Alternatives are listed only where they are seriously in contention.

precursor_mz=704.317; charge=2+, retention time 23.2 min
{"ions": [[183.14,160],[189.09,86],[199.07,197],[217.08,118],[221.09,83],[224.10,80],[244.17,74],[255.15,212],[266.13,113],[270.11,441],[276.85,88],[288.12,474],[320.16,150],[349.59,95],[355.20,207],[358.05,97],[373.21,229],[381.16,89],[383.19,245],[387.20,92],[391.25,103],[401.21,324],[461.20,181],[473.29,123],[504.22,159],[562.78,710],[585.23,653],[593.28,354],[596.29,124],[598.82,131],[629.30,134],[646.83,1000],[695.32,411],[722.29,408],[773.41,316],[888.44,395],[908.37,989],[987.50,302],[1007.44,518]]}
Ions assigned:
m/z 585.23: y5
m/z 722.29: y6 +H
m/z 908.37: y7 +W
m/z 1007.44: y8 +V
m/z 504.22: y8²⁺
m/z 596.29: y10²⁺ +AL
m/z 217.08: b2 +ES
m/z 288.12: b3 +A
m/z 401.21: b4 +L
m/z 199.07: b2-H2O
m/z 270.11: b3-H2O
m/z 383.19: b4-H2O
m/z 593.28: b10-H2O²⁺
m/z 629.30: b11-NH3²⁺
m/z 189.09: a2
m/z 373.21: a4
m/z 695.32: precursor-H2O²⁺
m/z 266.13: int(HQ)
m/z 381.16: int(HQD)
m/z 461.20: int(WHH)
Candidates:
1) ESALVWHHQDAD	almost certain, 99%
Modified residues: none; Chemical formula: C61H86N18O21; Explained intensity: 59%; Measured neutral mass: 1406.619 Da; Termini: one end was not made by the enzyme

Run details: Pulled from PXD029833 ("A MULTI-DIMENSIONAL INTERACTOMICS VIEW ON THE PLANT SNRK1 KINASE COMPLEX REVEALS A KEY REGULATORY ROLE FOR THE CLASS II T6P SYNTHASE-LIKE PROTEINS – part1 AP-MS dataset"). The sample was sourced from Arabidopsis thaliana. Enzyme used for proteolysis: trypsin.